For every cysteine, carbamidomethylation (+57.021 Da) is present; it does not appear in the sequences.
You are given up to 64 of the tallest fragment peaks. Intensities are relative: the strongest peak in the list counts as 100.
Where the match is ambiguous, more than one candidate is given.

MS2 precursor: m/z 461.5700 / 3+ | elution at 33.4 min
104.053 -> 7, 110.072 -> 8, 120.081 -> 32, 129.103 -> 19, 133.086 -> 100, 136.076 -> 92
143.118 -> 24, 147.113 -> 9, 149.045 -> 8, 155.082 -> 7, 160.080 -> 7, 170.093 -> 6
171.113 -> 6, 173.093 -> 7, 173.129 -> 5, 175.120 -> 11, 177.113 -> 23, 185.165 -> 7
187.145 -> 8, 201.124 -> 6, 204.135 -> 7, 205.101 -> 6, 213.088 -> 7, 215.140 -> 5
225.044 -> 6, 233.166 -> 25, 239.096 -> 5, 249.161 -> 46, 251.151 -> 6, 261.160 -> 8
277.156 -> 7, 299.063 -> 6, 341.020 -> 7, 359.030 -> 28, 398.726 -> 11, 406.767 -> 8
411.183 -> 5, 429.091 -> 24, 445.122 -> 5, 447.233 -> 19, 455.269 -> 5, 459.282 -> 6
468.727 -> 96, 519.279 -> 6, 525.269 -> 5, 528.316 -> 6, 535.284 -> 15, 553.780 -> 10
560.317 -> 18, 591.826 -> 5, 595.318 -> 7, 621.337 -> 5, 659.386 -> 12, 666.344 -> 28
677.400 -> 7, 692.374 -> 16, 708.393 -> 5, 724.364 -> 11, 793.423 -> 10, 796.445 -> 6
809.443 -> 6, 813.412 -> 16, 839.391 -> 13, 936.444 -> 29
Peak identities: 175.12: y_1, 595.32: y_4, 724.36: y_5, 839.39: y_6, 936.44: y_7, 468.73: y_7 2+, 525.27: y_8 2+, 553.78: y_9 2+, 277.16: b_2, 249.16: a_2, 136.08: Y immonium
Putative peptide: YLGLPDEEKYR
Estimated confidence: 0.99
Modifications: none | Calculated monoisotopic mass: 1381.6878 Da | Mass error: +0.3 ppm | Explained intensity: 34% | Bond coverage: 7 of 10 | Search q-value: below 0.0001 | Measured neutral mass: 1381.688 Da | Order not fixed by the main ion series: Y1-L2, E8-Y10
Looks chimeric with: EALCIHVLGGTGR/3 at m/z 461.58, with 447.23: y_5, 560.32: y_6, 659.39: y_7, 796.45: y_8

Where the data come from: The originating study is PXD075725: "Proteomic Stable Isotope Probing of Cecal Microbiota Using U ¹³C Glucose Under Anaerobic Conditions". Sample conditions: organism: mouse cecal microbiota; treatment: 100% U-13C glucose labelling; medium: deoxygenated M9 medium with 0.3 g/L sodium thioglycolate; setting: anaerobic incubation. The peptides result from digestion with trypsin. MS/MS on Orbitrap Fusion Lumos, fragmentation by HCD.